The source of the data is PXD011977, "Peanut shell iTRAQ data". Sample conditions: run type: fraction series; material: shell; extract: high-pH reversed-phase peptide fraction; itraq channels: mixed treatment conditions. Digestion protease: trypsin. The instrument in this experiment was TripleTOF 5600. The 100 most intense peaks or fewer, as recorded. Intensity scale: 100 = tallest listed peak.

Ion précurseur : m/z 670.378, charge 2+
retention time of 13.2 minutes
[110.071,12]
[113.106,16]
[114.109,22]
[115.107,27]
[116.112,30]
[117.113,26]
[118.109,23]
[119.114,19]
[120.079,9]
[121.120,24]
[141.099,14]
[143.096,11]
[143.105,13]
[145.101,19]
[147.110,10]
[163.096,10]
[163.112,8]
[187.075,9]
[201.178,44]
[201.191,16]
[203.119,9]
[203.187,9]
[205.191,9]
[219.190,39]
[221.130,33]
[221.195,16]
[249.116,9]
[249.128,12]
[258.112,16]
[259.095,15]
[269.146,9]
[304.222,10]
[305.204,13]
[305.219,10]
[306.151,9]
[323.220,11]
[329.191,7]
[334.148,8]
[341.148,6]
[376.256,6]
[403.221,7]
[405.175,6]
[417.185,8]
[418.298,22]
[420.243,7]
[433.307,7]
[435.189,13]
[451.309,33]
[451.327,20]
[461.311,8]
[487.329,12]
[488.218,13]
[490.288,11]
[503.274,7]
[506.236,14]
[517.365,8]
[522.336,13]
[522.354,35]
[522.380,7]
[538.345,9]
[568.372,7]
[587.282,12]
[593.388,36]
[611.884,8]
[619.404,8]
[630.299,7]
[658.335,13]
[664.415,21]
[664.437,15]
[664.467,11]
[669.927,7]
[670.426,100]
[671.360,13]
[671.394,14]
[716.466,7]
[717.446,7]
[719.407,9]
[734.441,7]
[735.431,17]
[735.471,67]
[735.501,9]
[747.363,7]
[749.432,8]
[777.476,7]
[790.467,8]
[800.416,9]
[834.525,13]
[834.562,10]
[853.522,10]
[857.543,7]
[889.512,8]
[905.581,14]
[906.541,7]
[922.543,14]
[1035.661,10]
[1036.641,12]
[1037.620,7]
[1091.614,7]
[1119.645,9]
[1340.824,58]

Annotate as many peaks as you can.
113.106 → reporter
114.109 → reporter
115.107 → reporter
116.112 → reporter
117.113 → reporter
118.109 → reporter
119.114 → reporter
121.120 → reporter
221.130 → a2
249.128 → b2
258.112 → internal GEA
306.151 → b3
417.185 → b4-18
433.307 → y1-18
435.189 → b4
451.327 → y1
488.218 → b5-18
506.236 → b5
522.354 → y2
587.282 → b6-18
593.388 → y3
658.335 → b7-18
664.437 → y4
735.471 → y5
747.363 → b8
834.525 → y6
905.581 → y7

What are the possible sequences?
TFGEAVAAAAK(itraq8)
Confidence: very strong
Not ruled out: none

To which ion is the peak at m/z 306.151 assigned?
The peak at m/z 306.151 belongs to b3, i.e. the first 3 residues (TFG), charge 1+.

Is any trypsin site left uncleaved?
No missed cleavages.